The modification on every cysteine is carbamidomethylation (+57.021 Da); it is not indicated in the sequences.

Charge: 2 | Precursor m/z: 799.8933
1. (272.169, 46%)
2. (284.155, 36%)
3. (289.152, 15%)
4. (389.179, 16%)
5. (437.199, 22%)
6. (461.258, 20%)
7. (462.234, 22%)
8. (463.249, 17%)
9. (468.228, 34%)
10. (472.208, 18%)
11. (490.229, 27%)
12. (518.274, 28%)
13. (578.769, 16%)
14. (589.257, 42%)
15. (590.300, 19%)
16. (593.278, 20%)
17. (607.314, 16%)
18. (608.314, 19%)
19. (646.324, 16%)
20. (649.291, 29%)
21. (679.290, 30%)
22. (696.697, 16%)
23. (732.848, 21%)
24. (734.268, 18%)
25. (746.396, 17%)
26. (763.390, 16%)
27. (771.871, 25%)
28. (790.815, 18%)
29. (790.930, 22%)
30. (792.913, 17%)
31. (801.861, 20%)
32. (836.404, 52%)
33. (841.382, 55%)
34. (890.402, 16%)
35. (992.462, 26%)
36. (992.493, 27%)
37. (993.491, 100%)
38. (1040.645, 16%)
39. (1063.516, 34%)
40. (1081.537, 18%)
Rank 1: VTTYAAGVDYQASPR (50%) or none of these (50%)
Annotated peaks: 272.169: y2+; 836.404: y7+; 468.228: y8++; 992.493: y9+; 1063.516: y10+; 607.314: b6+; 763.390: b8+; 284.155: b3-H2O+; 646.324: b7-H2O+

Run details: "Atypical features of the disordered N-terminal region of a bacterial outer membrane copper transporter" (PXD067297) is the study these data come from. Species: Caulobacter vibrioides NA1000. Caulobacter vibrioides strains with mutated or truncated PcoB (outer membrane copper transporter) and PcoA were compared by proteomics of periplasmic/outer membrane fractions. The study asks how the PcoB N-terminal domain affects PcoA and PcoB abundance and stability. Proteins were proteolysed with trypsin. The instrument in this experiment was timsTOF Pro.